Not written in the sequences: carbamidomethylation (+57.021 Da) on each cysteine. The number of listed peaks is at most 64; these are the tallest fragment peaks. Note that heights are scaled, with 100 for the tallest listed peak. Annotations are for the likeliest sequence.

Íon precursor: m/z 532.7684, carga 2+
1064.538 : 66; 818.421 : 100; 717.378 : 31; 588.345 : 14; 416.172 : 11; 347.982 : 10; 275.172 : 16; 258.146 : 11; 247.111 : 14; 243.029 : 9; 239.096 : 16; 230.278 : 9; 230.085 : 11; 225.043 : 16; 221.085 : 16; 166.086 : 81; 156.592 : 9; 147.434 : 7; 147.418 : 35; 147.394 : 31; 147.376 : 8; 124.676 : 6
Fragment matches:
275.172  y2
717.378  y6
818.421  y7
247.111  b2
258.146  y2-NH3
Putative peptide: VM[Oxidation]TEEAIQK
Match confidence: firm
Molecular formula: C44H77N11O17S | Mass error: +0.3 ppm | Intensity explained: 33% | Bonds covered: 3 of 8 | Precursor neutral mass: 1063.522 Da | Order taken from the database: V1-M2, E4-I7, Q8-K9

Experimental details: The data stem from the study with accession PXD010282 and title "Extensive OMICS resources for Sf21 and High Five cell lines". Species in the dataset: Spodoptera frugiperda and Trichoplusia ni. Conditions of this sample: strain: High Five; material: cells; extract: tryptic peptides, high pH reversed-phase prefractionated; method: MaxQuant Andromeda peak list, HCD FTMS. Digest: trypsin. Multiply charged fragments may be listed at their singly charged m/z, since the data were charge-deconvoluted.